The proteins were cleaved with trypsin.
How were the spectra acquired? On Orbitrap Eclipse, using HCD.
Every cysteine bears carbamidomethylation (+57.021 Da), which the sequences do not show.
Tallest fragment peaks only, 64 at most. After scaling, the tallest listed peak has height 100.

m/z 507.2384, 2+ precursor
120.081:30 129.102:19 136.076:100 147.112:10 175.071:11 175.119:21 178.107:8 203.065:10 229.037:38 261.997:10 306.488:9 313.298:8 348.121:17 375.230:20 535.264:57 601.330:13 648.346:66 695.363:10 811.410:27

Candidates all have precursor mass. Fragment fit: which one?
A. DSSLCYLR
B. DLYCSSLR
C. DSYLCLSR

C fits best. The b and y ion matches total 3 for A, 2 for B and 6 for C.

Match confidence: 99%
Explained peaks:
mz,ion
136.076,imm. Y
175.071,a2
175.119,y1
203.065,b2
348.121,b3-H2O
375.230,y3
535.264,y4
648.346,y5
811.410,y6